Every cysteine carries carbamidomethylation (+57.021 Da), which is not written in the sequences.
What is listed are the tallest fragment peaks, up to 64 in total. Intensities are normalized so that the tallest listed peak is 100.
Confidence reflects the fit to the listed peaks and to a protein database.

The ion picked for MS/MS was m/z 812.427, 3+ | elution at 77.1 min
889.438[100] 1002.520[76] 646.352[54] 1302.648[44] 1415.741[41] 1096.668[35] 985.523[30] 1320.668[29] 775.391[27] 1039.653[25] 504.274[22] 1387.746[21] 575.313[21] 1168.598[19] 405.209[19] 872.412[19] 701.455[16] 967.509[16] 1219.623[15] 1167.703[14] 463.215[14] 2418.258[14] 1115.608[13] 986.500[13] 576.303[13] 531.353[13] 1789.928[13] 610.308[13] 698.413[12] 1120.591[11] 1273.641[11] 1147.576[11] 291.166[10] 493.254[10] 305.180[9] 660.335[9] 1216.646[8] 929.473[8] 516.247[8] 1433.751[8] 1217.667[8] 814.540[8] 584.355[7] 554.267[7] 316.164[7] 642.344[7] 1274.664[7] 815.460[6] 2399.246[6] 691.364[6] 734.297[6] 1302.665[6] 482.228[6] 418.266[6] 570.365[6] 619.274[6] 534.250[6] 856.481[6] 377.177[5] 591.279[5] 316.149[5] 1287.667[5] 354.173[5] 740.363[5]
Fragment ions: y3 +SGK (291.166) | y4 +N (405.209) | y5 +V (504.274) | y6 +A (575.313) | y7 +A (646.352) | y8 +E (775.391) | y9 +N (889.438) | y10 +L (1002.520) | y11 +I (1115.608) | y12 +T (1216.646) | y13 +A (1287.667) | b8 (856.481) | b9 +E (985.523) | b9^2 (493.254) | b11 +YA (1219.623) | b11^2 (610.308) | b12 +T (1320.668) | b13 +I (1433.751) | b16 +LNE (1789.928) | y9-17 (872.412) | b9-18 (967.509) | b12-18 (1302.665) | b13-18 (1415.741)
Putative peptide: KVDLLDATEYATILNEAAVNSGK (high)
PTMs: none; Monoisotopic mass: 2434.2591 Da; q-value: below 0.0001; Protein match: TonB-linked outer membrane protein, SusC/RagA family (SAMN05444388_10926, A0A1M5RVJ0); Residues: 261-283; Taxon: Flavobacterium johnsoniae; Neutral mass: 2434.259 Da

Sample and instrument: The sample originates from Flavobacterium johnsoniae. Experimental condition: medium: CYE medium. The protein sample was treated with trypsin for digestion. Mass spectrometer used: timsTOF Pro.